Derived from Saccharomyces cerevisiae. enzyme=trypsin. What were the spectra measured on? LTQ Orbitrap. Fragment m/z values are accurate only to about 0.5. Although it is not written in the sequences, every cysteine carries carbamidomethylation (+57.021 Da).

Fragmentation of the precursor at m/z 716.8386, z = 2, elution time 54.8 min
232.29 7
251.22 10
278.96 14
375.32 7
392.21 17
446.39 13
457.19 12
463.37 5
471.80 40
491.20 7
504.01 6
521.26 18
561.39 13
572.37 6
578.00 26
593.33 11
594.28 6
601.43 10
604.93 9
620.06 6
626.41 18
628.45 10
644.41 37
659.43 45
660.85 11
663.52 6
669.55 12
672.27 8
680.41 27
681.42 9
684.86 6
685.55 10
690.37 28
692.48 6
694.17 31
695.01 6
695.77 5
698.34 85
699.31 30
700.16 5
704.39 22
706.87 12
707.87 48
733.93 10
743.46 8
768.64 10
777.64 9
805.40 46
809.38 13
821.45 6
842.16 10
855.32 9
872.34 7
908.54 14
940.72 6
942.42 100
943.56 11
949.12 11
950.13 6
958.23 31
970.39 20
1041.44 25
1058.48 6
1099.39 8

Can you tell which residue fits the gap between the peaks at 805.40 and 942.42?
The gap amounts to 137.02; the matching residue is histidine (H) at residue mass 137.06.

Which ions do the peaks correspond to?
375.32: y3, 561.39: y5, 690.37: y6, 805.40: y7, 942.42: y8, 471.80: y8++, 1041.44: y9, 521.26: y9++, 578.00: y10++, 659.43: y11++, 392.21: b3, 491.20: b4, 628.45: b5, 743.46: b6, 872.34: b7, 1058.48: b9, 672.27: y6-H2O, 251.22: a2, 463.37: a4, 707.87: parent-H2O++, 943.56: y8 13C

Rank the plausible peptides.
DYLVHDEGEISR (confident)

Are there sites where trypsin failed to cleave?
No, none.

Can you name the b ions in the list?
b3, b4, b5, b6, b7 and b9.